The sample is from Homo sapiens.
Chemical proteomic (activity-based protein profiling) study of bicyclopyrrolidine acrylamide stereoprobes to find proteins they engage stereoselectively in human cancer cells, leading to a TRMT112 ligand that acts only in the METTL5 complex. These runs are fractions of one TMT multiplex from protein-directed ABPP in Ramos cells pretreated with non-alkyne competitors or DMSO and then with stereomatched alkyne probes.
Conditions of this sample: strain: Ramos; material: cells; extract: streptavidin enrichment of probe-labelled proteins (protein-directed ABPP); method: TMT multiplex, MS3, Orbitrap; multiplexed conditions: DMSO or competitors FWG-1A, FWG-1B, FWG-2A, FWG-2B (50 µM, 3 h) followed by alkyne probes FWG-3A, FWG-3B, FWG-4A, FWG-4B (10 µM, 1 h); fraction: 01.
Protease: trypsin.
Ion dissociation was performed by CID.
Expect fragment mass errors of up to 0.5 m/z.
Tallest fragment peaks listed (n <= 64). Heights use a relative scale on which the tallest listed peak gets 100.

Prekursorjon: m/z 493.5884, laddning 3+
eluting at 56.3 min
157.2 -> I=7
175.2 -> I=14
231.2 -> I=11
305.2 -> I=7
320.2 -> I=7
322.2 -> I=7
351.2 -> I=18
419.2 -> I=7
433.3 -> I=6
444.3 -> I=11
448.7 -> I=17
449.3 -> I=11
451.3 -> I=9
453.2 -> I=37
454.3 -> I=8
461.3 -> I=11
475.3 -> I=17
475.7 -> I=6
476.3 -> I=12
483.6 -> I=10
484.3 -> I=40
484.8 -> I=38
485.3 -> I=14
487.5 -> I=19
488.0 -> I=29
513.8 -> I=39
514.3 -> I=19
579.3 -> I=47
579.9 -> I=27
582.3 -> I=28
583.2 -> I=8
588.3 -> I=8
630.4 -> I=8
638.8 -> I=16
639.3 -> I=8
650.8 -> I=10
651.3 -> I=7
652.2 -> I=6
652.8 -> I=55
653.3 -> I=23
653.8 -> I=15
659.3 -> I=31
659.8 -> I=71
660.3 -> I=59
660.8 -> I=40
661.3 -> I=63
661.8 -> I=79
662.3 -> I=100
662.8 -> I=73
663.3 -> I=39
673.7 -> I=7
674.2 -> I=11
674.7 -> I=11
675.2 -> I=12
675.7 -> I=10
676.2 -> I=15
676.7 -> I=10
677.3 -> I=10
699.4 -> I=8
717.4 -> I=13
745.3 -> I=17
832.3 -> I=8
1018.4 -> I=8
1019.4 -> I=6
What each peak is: 157.2 -> y(1)-H2O, 175.2 -> y(1), 231.2 -> b(1) 2+, 305.2 -> y(2)-NH3, 322.2 -> y(2), 433.3 -> a(1), 449.3 -> b(4) 2+, 453.2 -> y(3), 454.3 -> y(3) M+1, 461.3 -> b(1), 488.0 -> precursor-H2O 3+, 513.8 -> b(5) 2+, 579.3 -> b(6) 2+, 582.3 -> y(4), 583.2 -> y(4) M+1, 630.4 -> b(2)-NH3, 652.8 -> b(7) 2+, 717.4 -> b(3)-NH3, 745.3 -> y(5), 832.3 -> y(6), 1018.4 -> y(7), 1019.4 -> y(7) M+1
Best match: [TMTpro]-RWSYEMFR, probability 0.99
Modified residues: a TMTpro tag on the N-terminus; Error: -1.8 ppm; Share of listed intensity explained: 28%; Cleavages seen: 7 of 7; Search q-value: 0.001; From protein: Acetyl-CoA carboxylase 1 (ACACA, Q13085); Precursor neutral mass: 1477.743 Da; Order not shown by the fragments: none